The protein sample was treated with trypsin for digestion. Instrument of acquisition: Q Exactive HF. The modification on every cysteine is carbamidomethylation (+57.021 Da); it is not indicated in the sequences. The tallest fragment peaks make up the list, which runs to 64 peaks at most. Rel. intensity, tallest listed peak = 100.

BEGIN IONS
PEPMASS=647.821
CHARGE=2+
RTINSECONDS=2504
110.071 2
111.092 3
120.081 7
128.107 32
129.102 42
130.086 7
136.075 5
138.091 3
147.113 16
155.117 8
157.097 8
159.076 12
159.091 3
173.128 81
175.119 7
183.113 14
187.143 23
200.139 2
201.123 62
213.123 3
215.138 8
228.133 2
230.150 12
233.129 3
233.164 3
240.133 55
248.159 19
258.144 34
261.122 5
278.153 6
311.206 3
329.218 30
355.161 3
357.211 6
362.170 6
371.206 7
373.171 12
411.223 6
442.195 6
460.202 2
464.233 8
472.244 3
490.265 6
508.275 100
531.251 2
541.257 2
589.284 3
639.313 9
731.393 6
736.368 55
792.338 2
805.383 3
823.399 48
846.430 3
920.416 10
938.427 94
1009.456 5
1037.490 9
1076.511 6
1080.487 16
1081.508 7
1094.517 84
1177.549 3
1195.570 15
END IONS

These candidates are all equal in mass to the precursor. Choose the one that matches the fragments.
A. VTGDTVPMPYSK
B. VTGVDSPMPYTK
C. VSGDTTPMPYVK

B - VTGVDSPMPYTK. Matched b and y fragment ions: 7 for A, 15 for B and 3 for C.

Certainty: high, 99%
Peak identities:
* 129.102 = y1-H2O
* 130.086 = y1-NH3
* 136.075 = immonium Y
* 147.113 = y1
* 157.097 = GV internal
* 159.076 = TG internal
* 173.128 = a2
* 183.113 = b2-H2O
* 201.123 = b2
* 230.150 = a3
* 233.129 = PY-CO internal
* 240.133 = b3-H2O
* 248.159 = y2
* 258.144 = b3
* 261.122 = PY internal
* 329.218 = a4
* 357.211 = b4
* 362.170 = PYT internal
* 373.171 = TGVD internal
* 411.223 = y3
* 472.244 = b5
* 490.265 = y4-H2O
* 508.275 = y4
* 541.257 = b6-H2O
* 589.284 = y11-H2O^2+
* 639.313 = y5
* 736.368 = y6
* 805.383 = y7-H2O
* 823.399 = y7
* 920.416 = y8-H2O
* 938.427 = y8
* 1037.490 = y9
* 1076.511 = y10-H2O
* 1094.517 = y10
* 1177.549 = y11-H2O
* 1195.570 = y11